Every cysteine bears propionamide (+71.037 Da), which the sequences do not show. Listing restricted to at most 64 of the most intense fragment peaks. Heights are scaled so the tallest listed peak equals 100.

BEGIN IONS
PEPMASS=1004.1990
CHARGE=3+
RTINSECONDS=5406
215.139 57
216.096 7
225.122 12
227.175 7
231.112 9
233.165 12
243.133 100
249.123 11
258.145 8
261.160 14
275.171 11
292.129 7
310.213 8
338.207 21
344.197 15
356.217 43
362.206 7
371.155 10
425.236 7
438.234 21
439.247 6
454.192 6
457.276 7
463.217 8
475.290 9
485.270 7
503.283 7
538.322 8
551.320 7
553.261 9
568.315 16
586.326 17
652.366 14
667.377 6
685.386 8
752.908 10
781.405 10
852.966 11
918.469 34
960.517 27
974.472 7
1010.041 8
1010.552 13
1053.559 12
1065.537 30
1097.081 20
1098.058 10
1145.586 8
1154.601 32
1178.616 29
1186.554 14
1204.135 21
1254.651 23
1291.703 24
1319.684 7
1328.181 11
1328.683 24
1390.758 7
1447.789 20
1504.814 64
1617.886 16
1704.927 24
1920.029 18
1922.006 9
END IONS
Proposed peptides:
* ELLFTVDSSVSQSIGGVILFHETLYQK [0.99]
Modified residues: none; Formula: C138H216N32O43; Calculated mass: 3009.5699 Da; Precursor error: +1.7 ppm; Share of listed intensity explained: 85%; Cleavages seen: 22 of 26
Assignments: 243.133 is b2+; 1504.814 is y13+; 215.139 is a2+; 356.217 is b3+; 918.469 is y7+; 1154.601 is y21++; 1065.537 is y8+; 960.517 is y17++; 1328.683 is y24++ isotope; 1291.703 is y10+; 1704.927 is y15+; 1254.651 is y23++; 1204.135 is y22++; 438.234 is y3+; 338.207 is b3-H2O+; 1097.081 is y20++; 1447.789 is y12+; 1920.029 is y17+; 586.326 is b5-H2O+; 1617.886 is y14+; 344.197 is int LFT-H2O; 261.160 is int LF; 652.366 is y5+; 233.165 is int LF-CO; 1053.559 is y19++; 225.122 is b2-H2O+; 275.171 is y2+; 852.966 is y15++; 249.123 is int FT; 1328.181 is y24++; 752.908 is y13++; 781.405 is y6+; 475.290 is a4+; 231.112 is int FT-H2O; 1010.041 is y18++; 685.386 is b6-H2O+; 258.145 is y2-NH3+; 1145.586 is y21-H2O++; 463.217 is int FTVD; 551.320 is y4+; 362.206 is int LFT; 503.283 is b4+; 216.096 is int SQ; 1319.684 is y24-NH3++; 974.472 is b9-H2O+; 485.270 is b4-H2O+; 227.175 is int LL; 292.129 is int YQ; 1390.758 is y11+

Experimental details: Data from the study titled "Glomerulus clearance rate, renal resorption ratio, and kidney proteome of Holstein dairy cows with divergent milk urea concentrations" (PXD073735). The specimen is from Bos taurus. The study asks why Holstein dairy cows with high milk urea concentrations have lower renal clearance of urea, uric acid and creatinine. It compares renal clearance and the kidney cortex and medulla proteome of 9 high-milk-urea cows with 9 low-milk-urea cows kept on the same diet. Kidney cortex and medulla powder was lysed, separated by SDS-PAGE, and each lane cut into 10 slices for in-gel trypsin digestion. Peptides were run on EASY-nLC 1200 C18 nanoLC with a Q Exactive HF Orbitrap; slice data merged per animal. The sample: strain: German Holstein; material: kidney cortex and medulla; medium: total mixed ration, 15% crude protein. enzyme=trypsin. Instrument of acquisition: Q Exactive HF.